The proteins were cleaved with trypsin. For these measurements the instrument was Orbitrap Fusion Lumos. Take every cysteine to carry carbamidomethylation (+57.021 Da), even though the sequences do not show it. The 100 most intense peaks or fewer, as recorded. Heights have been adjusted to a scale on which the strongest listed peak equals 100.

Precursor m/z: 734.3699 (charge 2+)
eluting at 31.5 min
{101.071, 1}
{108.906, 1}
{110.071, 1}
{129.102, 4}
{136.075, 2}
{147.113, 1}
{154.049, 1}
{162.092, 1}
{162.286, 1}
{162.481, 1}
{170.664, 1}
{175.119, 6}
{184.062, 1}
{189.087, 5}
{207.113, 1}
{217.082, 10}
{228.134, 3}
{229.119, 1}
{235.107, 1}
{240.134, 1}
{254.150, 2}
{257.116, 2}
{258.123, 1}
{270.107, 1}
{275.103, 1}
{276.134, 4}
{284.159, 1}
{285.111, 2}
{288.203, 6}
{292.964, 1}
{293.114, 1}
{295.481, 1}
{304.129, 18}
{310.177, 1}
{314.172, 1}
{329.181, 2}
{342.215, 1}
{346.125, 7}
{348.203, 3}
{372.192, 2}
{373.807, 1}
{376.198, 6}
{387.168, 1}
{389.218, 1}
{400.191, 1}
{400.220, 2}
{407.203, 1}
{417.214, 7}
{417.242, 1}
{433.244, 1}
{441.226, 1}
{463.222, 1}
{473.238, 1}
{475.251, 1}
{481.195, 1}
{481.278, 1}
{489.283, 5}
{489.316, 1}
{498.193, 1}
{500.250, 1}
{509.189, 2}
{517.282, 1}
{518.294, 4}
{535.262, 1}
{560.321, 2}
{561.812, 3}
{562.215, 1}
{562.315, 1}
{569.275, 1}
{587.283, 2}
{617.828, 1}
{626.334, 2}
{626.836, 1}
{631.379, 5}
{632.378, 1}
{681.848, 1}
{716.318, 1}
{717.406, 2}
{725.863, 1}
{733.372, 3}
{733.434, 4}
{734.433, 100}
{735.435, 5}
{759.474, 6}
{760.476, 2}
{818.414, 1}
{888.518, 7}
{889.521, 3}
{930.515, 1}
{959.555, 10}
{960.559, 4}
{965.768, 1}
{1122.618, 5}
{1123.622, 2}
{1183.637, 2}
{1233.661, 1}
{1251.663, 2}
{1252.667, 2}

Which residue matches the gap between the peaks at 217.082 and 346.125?
Difference 129.043, in line with glutamate (E) (residue mass 129.043).

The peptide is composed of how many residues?
12 amino acid residues.

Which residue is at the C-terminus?
Arginine, i.e. R.

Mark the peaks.
175.119 y1, 288.203 y2, 417.242 y3, 518.294 y4, 631.379 y5, 759.474 y6, 888.518 y7, 959.555 y8, 1122.618 y9, 561.812 y9(2+), 1251.663 y10, 626.334 y10(2+), 217.082 b2, 346.125 b3, 509.189 b4, 400.220 y3-NH3, 1233.661 y10-H2O, 681.848 y11-H2O(2+), 562.215 b5-H2O, 189.087 a2, 481.195 a4, 725.863 precursor-NH3(2+), 207.113 int(YA-CO), 235.107 int(YA), 275.103 int(EY-H2O), 293.114 int(EY), 329.181 int(AEK), 136.075 immonium Y, 562.315 y9(2+) M+1, 626.836 y10(2+) M+1, 632.378 y5 M+1, 760.476 y6 M+1, 889.521 y7 M+1, 960.559 y8 M+1, 1123.622 y9 M+1, 1252.667 y10 M+1

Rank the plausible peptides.
SEEYAEKLTELR
Conf.: secure

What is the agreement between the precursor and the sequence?
Error in ppm: 0.0 (calculated m/z 734.3699).

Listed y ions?
y1, y2, y3, y4, y5, y6, y7, y8, y9 and y10.

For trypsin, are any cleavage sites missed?
Missed cleavage count: 1; located after K7.